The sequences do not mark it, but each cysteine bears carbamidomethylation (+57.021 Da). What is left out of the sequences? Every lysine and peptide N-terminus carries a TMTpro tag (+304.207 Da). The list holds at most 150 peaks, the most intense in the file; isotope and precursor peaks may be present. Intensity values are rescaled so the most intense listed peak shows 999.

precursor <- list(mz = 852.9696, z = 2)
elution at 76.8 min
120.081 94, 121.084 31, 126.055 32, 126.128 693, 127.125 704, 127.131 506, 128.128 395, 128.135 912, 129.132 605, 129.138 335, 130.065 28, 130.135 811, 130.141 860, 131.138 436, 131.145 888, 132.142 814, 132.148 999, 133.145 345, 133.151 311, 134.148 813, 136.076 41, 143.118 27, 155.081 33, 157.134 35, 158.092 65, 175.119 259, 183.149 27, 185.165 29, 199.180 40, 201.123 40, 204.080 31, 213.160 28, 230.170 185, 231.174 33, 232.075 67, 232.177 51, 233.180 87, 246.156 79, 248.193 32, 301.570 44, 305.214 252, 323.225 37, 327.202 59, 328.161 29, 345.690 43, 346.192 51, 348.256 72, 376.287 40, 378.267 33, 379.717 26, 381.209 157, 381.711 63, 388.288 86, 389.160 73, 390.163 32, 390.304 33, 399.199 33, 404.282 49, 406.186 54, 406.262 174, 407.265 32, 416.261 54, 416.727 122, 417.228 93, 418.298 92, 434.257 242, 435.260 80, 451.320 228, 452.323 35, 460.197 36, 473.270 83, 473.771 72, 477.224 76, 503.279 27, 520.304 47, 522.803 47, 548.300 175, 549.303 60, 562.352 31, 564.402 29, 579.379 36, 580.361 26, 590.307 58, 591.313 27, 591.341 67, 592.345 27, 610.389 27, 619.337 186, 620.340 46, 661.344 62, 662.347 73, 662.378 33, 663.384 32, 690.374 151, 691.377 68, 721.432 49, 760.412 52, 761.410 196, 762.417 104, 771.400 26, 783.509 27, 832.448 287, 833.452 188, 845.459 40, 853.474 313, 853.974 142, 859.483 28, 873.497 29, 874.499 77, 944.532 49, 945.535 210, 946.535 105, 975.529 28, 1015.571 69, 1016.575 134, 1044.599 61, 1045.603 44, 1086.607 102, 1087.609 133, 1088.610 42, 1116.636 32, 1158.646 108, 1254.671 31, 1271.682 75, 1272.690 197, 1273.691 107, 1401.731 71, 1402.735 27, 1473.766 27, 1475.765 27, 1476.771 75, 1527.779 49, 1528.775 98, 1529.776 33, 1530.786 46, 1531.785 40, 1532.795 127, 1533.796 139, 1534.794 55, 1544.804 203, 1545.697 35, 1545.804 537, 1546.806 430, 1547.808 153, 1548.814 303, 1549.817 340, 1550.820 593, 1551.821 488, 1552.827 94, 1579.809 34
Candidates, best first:
#1 ENAAAALVALACAR 0.99
Mods: only the fixed ones | Formula: C66[13C]7H126N20[15N]2O22S | Monoisotopic mass: 1703.9313 Da | Intensity explained: 64% | Source protein: HECT domain E3 ubiquitin protein ligase 4 (Hectd4, A0A8I5ZZM0) | Protein's organism: Rattus norvegicus
Fragment matches: 175.119 [y1 +R]; 246.156 [y2 +A]; 406.186 [y3 +C]; 477.224 [y4 +A]; 590.307 [y5 +L]; 661.344 [y6 +A]; 760.412 [y7 +V]; 873.497 [y8 +L]; 944.532 [y9 +A]; 1015.571 [y10 +A]; 1086.607 [y11 +A]; 1271.682 [y13 +NA]; 434.257 [b1 +E]; 548.300 [b2 +N]; 619.337 [b3 +A]; 690.374 [b4 +A]; 761.410 [b5 +A]; 832.448 [b6 +A]; 945.535 [b7 +L]; 1044.599 [b8 +V]; 158.092 [y1-NH3]; 389.160 [y3-NH3]; 460.197 [y4-NH3]; 1254.671 [y13-NH3]; 406.262 [a1]; 520.304 [a2]; 591.341 [a3]; 662.378 [a4]; 327.202 [internal AAAL]; 328.161 [internal NAAA]; 305.214 [tag ion]; 126.128 [reporter]; 127.125 [reporter]; 127.131 [reporter]; 128.128 [reporter]; 128.135 [reporter]; 129.132 [reporter]; 129.138 [reporter]; 130.135 [reporter]; 130.141 [reporter]; 131.138 [reporter]; 131.145 [reporter]; 132.142 [reporter]; 132.148 [reporter]; 133.145 [reporter]; 133.151 [reporter]; 134.148 [reporter]; 390.163 [y3-NH3+i]; 407.265 [a1+i]; 435.260 [b1+i]; 549.303 [b2+i]; 591.313 [y5+i]; 592.345 [a3+i]; 620.340 [b3+i]; 691.377 [b4+i]; 762.417 [b5+i]; 833.452 [b6+i]; 946.535 [b7+i]; 1045.603 [b8+i]; 1087.609 [y11+i]; 1088.610 [y11+2i]

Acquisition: The sample was obtained from Rattus norvegicus. Experimental condition: material: whole brain. Digestion: trypsin. How were the spectra acquired? On Orbitrap Fusion, using HCD.